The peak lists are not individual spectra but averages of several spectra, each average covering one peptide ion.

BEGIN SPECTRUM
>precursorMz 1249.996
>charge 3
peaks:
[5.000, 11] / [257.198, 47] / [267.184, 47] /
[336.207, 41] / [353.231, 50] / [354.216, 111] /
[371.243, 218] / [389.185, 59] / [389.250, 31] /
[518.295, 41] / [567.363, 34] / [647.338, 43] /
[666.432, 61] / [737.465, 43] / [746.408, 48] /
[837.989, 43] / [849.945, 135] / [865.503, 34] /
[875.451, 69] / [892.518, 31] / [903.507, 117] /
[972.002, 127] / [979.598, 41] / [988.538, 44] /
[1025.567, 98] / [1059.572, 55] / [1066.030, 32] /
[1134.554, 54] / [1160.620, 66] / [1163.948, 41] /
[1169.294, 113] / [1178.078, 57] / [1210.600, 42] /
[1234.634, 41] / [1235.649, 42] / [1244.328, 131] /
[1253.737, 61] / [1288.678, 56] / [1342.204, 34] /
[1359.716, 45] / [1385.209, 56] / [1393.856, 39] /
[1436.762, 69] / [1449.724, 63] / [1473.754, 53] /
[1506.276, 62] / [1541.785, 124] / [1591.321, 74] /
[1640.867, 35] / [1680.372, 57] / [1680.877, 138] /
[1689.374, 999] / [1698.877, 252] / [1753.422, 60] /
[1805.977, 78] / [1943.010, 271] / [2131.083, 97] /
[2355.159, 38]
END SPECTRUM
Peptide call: NKKPVVALESTIISHGMPFPQNAQTAIEVEETIR
Confidence: secure
PTMs: none; Chemical formula: C165H271N45O52S; Cleavages seen: 26 of 33; Taxon: Escherichia coli; Order not shown by the fragments: N1-K2, S10-I12, P18-F19, P20-Q21, T32-R34
What each peak is: {"389.250": "y3 +TIR", "518.295": "y4 +E", "647.338": "y5 +E", "746.408": "y6 +V", "875.451": "y7 +E", "988.538": "y8 +I", "1059.572": "y9 +A", "1160.620": "y10 +T", "1288.678": "y11 +Q", "1359.716": "y12 +A", "1473.754": "y13 +N", "1698.877": "y15 +PQ", "849.945": "y15^2", "1943.010": "y17 +PF", "972.002": "y17^2", "2131.083": "y19 +GM", "1066.030": "y19^2", "1134.554": "y20^2 +H", "2355.159": "y21 +S", "1178.078": "y21^2", "1234.634": "y22^2 +I", "1385.209": "y25^2 +STI", "1449.724": "y26^2 +E", "1506.276": "y27^2 +L", "1541.785": "y28^2 +A", "1591.321": "y29^2 +V", "1640.867": "y30^2 +V", "1689.374": "y31^2 +P", "1753.422": "y32^2 +K", "1169.294": "y32^3", "371.243": "b3 +NKK", "567.363": "b5 +PV", "666.432": "b6 +V", "737.465": "b7 +A", "979.598": "b9 +LE", "1393.856": "b13", "837.989": "b16^2 +SHG", "1805.977": "b17 +M", "903.507": "b17^2", "1025.567": "b19^2 +PF", "1680.372": "b31^2", "1680.877": "y15-H2O", "353.231": "b3-H2O", "354.216": "b3-NH3", "1244.328": "precursor-NH3^3", "257.198": "internal KK"}

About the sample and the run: Sample origin: Escherichia coli. Fragmentation | HCD.